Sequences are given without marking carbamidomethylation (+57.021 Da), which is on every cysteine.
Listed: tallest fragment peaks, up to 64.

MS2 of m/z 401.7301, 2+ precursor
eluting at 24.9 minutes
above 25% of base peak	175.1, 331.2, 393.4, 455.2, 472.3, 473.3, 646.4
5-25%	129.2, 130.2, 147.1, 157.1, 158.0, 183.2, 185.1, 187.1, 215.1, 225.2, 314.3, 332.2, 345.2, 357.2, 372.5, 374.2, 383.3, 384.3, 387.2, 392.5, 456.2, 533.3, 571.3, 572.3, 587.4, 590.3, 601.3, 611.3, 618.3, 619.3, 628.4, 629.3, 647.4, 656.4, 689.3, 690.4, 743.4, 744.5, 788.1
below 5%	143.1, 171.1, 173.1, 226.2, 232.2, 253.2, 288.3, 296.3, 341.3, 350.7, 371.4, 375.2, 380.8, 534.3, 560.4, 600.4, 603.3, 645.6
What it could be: {"RLSDVGR": "99%"}
PTMs: none
Explained intensity: 57%
Cleavages seen: 6 of 6
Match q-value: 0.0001
Precursor neutral mass: 801.446 Da
Order not fixed by the main ion series: none
Fragment matches: 129.2 = a1, 157.1 = y1-18, 158.0 = y1-17, 175.1 = y1, 215.1 = y2-17, 232.2 = y2, 253.2 = b2-17, 314.3 = y3-17, 331.2 = y3, 357.2 = b3, 455.2 = b4-17, 456.2 = b4-17 M+1, 472.3 = b4, 473.3 = b4 M+1, 533.3 = y5, 534.3 = y5 M+1, 571.3 = b5, 572.3 = b5 M+1, 600.4 = a6, 611.3 = b6-17, 628.4 = b6, 646.4 = y6, 647.4 = y6 M+1

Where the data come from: Digestion of the proteins employed trypsin. Fragment spectra were generated by HCD and measured on Orbitrap Fusion. The fragment scans are low resolution (about ±0.5 m/z).